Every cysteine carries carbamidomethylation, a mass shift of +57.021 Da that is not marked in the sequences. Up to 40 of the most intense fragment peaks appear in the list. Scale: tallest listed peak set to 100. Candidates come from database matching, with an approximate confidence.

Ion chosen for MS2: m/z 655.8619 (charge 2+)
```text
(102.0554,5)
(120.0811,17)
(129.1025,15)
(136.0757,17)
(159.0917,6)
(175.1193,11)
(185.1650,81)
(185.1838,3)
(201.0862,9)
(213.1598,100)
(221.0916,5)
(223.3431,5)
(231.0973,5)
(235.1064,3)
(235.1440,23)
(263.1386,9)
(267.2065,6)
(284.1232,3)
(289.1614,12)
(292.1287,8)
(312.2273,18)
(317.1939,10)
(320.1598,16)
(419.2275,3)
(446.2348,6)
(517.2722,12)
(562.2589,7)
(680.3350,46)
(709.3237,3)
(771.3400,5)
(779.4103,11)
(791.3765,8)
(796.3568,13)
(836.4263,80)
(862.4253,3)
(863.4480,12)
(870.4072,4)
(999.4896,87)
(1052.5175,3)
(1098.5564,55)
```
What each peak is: imm. E (102.06) | imm. Y (136.08) | y1 (175.12) | a2 (185.17) | int. AE (201.09) | b2 (213.16) | int. YG (221.09) | int. YA (235.11) | int. VY-CO (235.14) | int. VY (263.14) | b3 (312.23) | y3 (317.19) | int. VYG (320.16) | int. VVYG (419.23) | y4 (446.23) | y5 (517.27) | y6 (680.34) | y7 (779.41) | y8 (836.43) | y9 (999.49) | y10 (1098.56)
Peptide candidates:
1) LVVYGVYAEAAR, firm, 99%
Modified residues: none | Molecular formula: C61H95N15O17 | Theoretical neutral mass: 1309.7030 Da | Error: +4.7 ppm | Explained intensity: 81% | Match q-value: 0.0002 | Measured neutral mass: 1309.709 Da | Stretches of unproven order: L1-V2

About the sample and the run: Species of origin: Verticillium dahliae JR2. The study tests whether the clock proteins Frq and Frh of the plant pathogenic fungus Verticillium dahliae form a complex, and whether this depends on arginine 806 of Frh. GFP pull-downs from strains expressing Frh-GFP or Frh(R806H)-GFP were compared with a wild-type control carrying free GFP, in three biological replicates. Sample details: strain: JR2; material: mycelium; medium: simulated xylem medium; time: 2 days; extract: GFP pull-down eluate. Proteins were cut into peptides with trypsin. Analysis was carried out on Q Exactive HF. Processing: isotope clusters collapsed and converted to charge 1; other peaks left as measured.